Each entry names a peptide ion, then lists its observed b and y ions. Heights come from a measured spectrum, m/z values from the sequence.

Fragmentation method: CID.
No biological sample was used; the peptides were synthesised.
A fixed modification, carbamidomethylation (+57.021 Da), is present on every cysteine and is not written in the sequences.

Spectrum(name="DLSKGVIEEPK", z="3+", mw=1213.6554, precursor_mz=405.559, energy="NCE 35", peaks={147.113: (1, "y1"), 187.108: (1, "y3^2"), 229.118: (9, "b2"), 244.166: (3, "y2"), 251.137: (1, "b5^2"), 251.629: (1, "y4^2"), 300.671: (1, "b6^2"), 308.171: (9, "y5^2"), 316.150: (1, "b3"), 357.213: (2, "b7^2"), 357.705: (2, "y6^2"), 373.208: (2, "y3"), 386.216: (2, "y7^2"), 421.735: (1, "b8^2"), 444.245: (1, "b4"), 450.263: (1, "y8^2"), 486.256: (2, "b9^2"), 493.779: (100, "y9^2"), 501.267: (1, "b5"), 502.251: (12, "y4"), 534.782: (1, "b10^2"), 550.322: (1, "y10^2"), 600.335: (6, "b6"), 615.335: (5, "y5"), 713.419: (1, "b7"), 714.403: (1, "y6"), 771.425: (1, "y7"), 842.462: (1, "b8"), 971.504: (1, "b9")})

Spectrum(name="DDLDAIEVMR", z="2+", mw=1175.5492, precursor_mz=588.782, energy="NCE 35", peaks={175.119: (3, "y1"), 231.061: (5, "b2"), 306.159: (19, "y2"), 324.181: (1, "y5^2"), 344.145: (12, "b3"), 405.228: (25, "y3"), 417.213: (2, "y7^2"), 459.172: (24, "b4"), 473.755: (33, "y8^2"), 530.209: (41, "b5"), 531.268: (10, "y9^2"), 534.270: (100, "y4"), 643.293: (58, "b6"), 647.354: (57, "y5"), 718.392: (40, "y6"), 772.336: (18, "b7"), 833.419: (50, "y7"), 871.404: (22, "b8"), 946.503: (13, "y8"), 1002.445: (15, "b9")})

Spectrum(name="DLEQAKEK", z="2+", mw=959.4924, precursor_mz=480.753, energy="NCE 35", peaks={147.113: (4, "y1"), 229.118: (24, "b2"), 238.147: (1, "y4^2"), 276.155: (10, "y2"), 302.177: (1, "y5^2"), 343.179: (1, "b6^2"), 358.161: (46, "b3"), 366.698: (17, "y6^2"), 404.250: (10, "y3"), 423.240: (100, "y7^2"), 475.287: (15, "y4"), 486.219: (2, "b4"), 557.257: (11, "b5"), 603.346: (45, "y5"), 685.352: (3, "b6"), 732.389: (74, "y6"), 814.394: (18, "b7"), 845.473: (1, "y7")})

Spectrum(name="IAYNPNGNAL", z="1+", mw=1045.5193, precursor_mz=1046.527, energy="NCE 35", peaks={317.182: (1, "y3"), 348.192: (1, "b3"), 374.203: (1, "y4"), 462.235: (2, "b4"), 488.246: (1, "y5"), 559.287: (2, "b5"), 585.299: (100, "y6"), 673.330: (5, "b6"), 699.342: (41, "y7"), 730.352: (6, "b7"), 844.395: (19, "b8"), 862.405: (19, "y8"), 915.432: (48, "b9"), 933.442: (4, "y9")})

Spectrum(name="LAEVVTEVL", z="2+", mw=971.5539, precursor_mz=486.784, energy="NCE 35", peaks={185.128: (42, "b2"), 231.170: (10, "y2"), 314.171: (5, "b3"), 360.213: (18, "y3"), 413.239: (35, "b4"), 461.261: (90, "y4"), 512.308: (100, "b5"), 560.329: (9, "y5"), 613.356: (27, "b6"), 659.397: (5, "y6"), 742.398: (14, "b7"), 788.440: (5, "y7"), 841.467: (80, "b8"), 859.477: (8, "y8")})

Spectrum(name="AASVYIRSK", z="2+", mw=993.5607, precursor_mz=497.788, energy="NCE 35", peaks={143.081: (2, "b2"), 147.113: (2, "y1"), 230.114: (7, "b3"), 234.145: (4, "y2"), 252.169: (1, "y4^2"), 329.182: (5, "b4"), 333.700: (5, "y5^2"), 381.219: (4, "b7^2"), 383.235: (17, "y6^2"), 390.246: (18, "y3"), 424.735: (3, "b8^2"), 426.751: (100, "y7^2"), 462.269: (23, "y8^2"), 492.245: (6, "b5"), 503.330: (24, "y4"), 605.329: (3, "b6"), 666.393: (93, "y5"), 761.430: (6, "b7"), 765.462: (18, "y6"), 848.462: (9, "b8"), 852.494: (22, "y7"), 923.531: (1, "y8")})